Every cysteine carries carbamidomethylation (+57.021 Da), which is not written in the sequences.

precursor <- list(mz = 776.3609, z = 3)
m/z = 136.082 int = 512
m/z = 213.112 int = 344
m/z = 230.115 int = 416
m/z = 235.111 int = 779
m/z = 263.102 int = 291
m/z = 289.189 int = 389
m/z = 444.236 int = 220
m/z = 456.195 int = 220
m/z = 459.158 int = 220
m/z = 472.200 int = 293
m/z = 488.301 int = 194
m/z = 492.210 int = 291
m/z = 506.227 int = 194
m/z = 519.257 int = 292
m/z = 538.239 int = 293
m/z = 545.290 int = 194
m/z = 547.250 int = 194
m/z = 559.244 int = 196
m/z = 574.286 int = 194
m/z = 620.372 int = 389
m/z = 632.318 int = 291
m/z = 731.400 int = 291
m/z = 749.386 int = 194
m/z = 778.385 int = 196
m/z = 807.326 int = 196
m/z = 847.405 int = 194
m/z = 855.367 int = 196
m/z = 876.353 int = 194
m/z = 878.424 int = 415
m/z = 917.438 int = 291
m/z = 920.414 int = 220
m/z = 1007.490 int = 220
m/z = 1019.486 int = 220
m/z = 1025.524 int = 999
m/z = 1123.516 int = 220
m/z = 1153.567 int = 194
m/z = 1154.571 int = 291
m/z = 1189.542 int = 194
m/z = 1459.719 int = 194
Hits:
1. DFTQVFDSYAQFEESMIAAK: highly likely
Modified residues: none
Monoisotopic mass: 2326.0464 Da
Backbone bonds with an ion: 6 of 19
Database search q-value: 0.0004
Protein match: Pre-mRNA-splicing factor SYF1 (XAB2, Q9HCS7)
Position in protein: 291-310
Species: Homo sapiens
Order not shown by the fragments: D1-F2, T3-Q4, V5-A10, Q11-F12, E14-I17, A18-K20
Peak identities:
289.189 → y3
749.386 → y7
878.424 → y8
1153.567 → y10
263.102 → b2
492.210 → b4
1007.490 → y9-H2O
235.111 → a2

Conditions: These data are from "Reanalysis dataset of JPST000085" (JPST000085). Organism of origin: Homo sapiens. The sample: strain: 585A1 induced pluripotent stem cell line; material: cells. The proteins were cleaved with trypsin. Instrument: TripleTOF 5600.